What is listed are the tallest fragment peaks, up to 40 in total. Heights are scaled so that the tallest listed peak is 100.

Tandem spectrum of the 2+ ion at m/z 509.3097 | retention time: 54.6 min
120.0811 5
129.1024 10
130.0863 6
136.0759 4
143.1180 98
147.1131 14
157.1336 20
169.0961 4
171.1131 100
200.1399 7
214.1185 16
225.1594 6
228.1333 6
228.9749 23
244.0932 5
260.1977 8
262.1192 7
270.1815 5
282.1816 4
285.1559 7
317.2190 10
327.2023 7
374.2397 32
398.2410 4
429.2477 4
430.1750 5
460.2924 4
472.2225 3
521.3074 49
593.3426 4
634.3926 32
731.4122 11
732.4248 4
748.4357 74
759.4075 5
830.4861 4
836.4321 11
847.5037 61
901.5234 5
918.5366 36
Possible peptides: {"VAVNLFGGLK": "almost certain, 99%"}
PTMs: none | Theoretical neutral mass: 1016.6019 Da | Precursor mass error: +2.9 ppm | Share of listed intensity explained: 85% | Bond coverage: 9 of 9 | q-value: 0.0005 | Precursor neutral mass: 1016.605 Da
Fragment matches:
120.0811 5 Imm-F
129.1024 10 y1-H2O
130.0863 6 y1-NH3
136.0759 4 unknown
143.1180 98 a2
147.1131 14 y1
157.1336 20 unknown
169.0961 4 unknown
171.1131 100 b2
200.1399 7 internal NL-CO
214.1185 16 internal VN
225.1594 6 unknown
228.1333 6 internal NL
228.9749 23 unknown
244.0932 5 unknown
260.1977 8 y2
262.1192 7 internal FGG
270.1815 5 b3
282.1816 4 unknown
285.1559 7 internal AVN
317.2190 10 y3
327.2023 7 internal VNL
374.2397 32 y4
398.2410 4 internal AVNL
429.2477 4 unknown
430.1750 5 unknown
460.2924 4 unknown
472.2225 3 unknown
521.3074 49 y5
593.3426 4 unknown
634.3926 32 y6
731.4122 11 y7-NH3
732.4248 4 unknown
748.4357 74 y7
759.4075 5 unknown
830.4861 4 unknown
836.4321 11 unknown
847.5037 61 y8
901.5234 5 y9-NH3
918.5366 36 y9

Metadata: Sample conditions: organism: Metallosphaera javensis; material: whole cells; treatment: none (host monoculture). Proteolytic enzyme: trypsin. The measurements used Orbitrap Exploris 480 as the mass spectrometer and HCD for fragmentation.